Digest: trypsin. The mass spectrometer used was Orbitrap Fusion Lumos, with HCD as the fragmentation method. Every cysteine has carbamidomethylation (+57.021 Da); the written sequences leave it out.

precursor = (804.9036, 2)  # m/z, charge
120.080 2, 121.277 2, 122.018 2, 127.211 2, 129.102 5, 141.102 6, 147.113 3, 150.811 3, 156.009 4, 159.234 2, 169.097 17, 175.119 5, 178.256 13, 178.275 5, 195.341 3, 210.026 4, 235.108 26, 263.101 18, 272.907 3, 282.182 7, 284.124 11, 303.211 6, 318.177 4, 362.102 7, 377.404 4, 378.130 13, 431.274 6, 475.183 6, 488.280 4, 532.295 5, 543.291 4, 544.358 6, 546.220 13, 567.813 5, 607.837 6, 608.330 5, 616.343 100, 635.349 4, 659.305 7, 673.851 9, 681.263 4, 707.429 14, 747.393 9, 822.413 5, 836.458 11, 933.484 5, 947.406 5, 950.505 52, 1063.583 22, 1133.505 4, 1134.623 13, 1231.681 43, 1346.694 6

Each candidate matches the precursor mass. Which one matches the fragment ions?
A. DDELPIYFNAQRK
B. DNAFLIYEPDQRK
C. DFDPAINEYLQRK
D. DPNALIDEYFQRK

Pick C, DFDPAINEYLQRK.

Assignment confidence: confident
Fragment ions: imm F at 120.080; y1-H2O at 129.102; PA-CO internal at 141.102; y1 at 147.113; PA internal at 169.097; a2 at 235.108; b2 at 263.101; PAI internal at 282.182; DPA internal at 284.124; y2 at 303.211; b3 at 378.130; y3 at 431.274; b4 at 475.183; y8(2+) at 532.295; y4 at 544.358; b5 at 546.220; y9(2+) at 567.813; y10-NH3(2+) at 607.837; y10(2+) at 616.343; b6 at 659.305; y11(2+) at 673.851; y5 at 707.429; y12(2+) at 747.393; y6 at 836.458; y7-NH3 at 933.484; y7 at 950.505; y8 at 1063.583; y9 at 1134.623; y10 at 1231.681; y11 at 1346.694